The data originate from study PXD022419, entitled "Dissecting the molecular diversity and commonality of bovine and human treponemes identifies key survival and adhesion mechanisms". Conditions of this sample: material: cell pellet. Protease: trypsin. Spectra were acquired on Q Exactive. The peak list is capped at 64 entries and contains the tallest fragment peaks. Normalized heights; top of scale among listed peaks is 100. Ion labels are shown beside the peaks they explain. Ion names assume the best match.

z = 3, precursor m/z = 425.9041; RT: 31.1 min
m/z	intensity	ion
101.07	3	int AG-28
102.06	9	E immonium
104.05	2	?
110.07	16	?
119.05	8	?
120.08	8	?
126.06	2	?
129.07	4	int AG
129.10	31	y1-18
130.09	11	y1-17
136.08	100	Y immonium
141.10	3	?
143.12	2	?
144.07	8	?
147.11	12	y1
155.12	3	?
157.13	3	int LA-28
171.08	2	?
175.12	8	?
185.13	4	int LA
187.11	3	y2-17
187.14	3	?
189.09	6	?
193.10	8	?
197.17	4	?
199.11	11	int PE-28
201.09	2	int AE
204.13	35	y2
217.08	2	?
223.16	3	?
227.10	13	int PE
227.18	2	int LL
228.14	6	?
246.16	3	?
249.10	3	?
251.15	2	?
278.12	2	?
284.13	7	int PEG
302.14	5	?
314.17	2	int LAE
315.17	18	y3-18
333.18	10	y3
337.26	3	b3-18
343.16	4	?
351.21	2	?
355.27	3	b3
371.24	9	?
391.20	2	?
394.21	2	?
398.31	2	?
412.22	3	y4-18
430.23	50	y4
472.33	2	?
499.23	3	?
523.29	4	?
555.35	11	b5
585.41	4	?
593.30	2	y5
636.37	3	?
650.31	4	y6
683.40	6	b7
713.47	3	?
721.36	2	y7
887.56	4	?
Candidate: KLLAEAGYPEGK
ID confidence: high
Modifications: none
Elemental formula: C58H94N14O18
Calculated mass: 1274.6871 Da
Mass error: +2.7 ppm
Precursor neutral mass: 1274.690 Da